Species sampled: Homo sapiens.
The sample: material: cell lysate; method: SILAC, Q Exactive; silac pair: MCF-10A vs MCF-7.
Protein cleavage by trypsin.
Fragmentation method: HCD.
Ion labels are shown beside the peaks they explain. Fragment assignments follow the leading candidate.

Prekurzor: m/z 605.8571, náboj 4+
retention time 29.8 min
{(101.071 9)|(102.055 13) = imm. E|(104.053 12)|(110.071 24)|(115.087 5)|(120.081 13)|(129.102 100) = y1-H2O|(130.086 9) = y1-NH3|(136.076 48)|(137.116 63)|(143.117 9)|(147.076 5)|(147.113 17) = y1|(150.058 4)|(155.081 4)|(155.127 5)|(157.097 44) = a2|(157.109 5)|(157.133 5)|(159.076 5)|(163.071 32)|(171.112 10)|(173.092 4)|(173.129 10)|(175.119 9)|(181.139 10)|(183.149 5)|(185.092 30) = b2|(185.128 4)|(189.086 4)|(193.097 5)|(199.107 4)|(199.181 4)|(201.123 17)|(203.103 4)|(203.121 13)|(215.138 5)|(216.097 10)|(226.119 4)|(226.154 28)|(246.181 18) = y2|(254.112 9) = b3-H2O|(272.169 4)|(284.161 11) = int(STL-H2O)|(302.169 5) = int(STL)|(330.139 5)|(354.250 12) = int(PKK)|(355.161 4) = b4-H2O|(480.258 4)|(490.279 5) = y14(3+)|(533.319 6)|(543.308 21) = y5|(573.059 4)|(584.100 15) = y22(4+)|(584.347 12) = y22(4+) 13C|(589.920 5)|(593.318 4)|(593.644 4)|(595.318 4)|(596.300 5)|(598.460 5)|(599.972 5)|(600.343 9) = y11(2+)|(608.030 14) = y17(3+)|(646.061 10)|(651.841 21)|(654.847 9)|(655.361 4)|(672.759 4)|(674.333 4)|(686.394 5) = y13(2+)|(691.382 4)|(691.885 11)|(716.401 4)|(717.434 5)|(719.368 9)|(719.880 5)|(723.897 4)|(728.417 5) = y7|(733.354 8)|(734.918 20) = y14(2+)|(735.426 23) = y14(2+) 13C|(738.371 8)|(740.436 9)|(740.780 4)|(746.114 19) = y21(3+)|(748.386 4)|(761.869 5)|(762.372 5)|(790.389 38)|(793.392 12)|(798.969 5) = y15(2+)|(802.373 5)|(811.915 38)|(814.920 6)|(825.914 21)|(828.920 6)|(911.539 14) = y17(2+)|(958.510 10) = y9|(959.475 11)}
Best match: SPSTLLPKKPTAIKTEGKPAEVK (confidence 0.99)
Mods: none
Elemental formula: C109H190N28O33
Precursor mass error: -2.4 ppm
Protein: Microtubule-associated protein 4 (MAP4, P27816)
Position in protein: 825-847
Taxon: Homo sapiens
Observed mass: 2419.399 Da